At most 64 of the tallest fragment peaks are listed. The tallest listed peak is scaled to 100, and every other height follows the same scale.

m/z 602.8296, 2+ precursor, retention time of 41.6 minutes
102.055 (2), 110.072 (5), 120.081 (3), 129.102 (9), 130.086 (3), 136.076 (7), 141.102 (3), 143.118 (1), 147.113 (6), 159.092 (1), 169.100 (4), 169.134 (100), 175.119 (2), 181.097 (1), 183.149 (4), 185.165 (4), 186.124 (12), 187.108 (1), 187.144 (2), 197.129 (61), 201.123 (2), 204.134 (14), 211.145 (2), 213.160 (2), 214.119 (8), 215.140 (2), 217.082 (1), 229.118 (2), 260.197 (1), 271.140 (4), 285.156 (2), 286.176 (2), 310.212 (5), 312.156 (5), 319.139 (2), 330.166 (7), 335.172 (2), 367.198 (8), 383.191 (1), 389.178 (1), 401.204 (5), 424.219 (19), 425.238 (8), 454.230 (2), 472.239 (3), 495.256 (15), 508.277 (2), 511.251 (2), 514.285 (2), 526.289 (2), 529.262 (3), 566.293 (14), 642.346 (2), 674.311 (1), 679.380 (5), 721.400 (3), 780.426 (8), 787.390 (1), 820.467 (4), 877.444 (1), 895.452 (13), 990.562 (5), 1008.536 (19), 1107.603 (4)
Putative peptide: PVIDTLAAGYGK (99%)
Mods: none; Formula: C55H89N13O17; Calculated monoisotopic mass: 1203.6499 Da; Precursor mass error: -4.4 ppm; Explained intensity: 83%; Bonds covered: 11 of 11; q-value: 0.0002; From protein: Large ribosomal subunit protein uL15 (RPL28, P02406); Organism: Saccharomyces cerevisiae; Measured neutral mass: 1203.645 Da
Peak identities: 147.113 [y(1)], 204.134 [y(2)], 367.198 [y(3)], 424.219 [y(4)], 495.256 [y(5)], 566.293 [y(6)], 679.380 [y(7)], 780.426 [y(8)], 895.452 [y(9)], 1008.536 [y(10)], 1107.603 [y(11)], 197.129 [b(2)], 310.212 [b(3)], 425.238 [b(4)], 526.289 [b(5)], 129.102 [y(1)-H2O], 130.086 [y(1)-NH3], 186.124 [y(2)-H2O], 187.108 [y(2)-NH3], 877.444 [y(9)-H2O], 508.277 [b(5)-H2O], 169.134 [a(2)], 185.165 [internal VI-CO], 187.144 [internal TL-CO], 201.123 [internal ID-CO], 213.160 [internal VI], 215.140 [internal TL], 217.082 [internal DT], 229.118 [internal ID], 286.176 [internal TLA], 312.156 [internal IDT-H2O], 330.166 [internal IDT], 401.204 [internal DTLA], 136.076 [Imm-Y]

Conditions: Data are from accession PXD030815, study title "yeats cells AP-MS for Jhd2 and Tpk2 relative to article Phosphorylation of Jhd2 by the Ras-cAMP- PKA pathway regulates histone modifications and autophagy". Origin (species): Saccharomyces cerevisiae. Experimental condition: material: affinity-purified protein complexes from cell lysate; medium: YPD rich medium; time: grown to OD600 1.0; extract: anti-FLAG or IgG bead affinity purification, on-bead trypsin digest. Protease: trypsin. Spectra were recorded on Q Exactive HF using HCD fragmentation.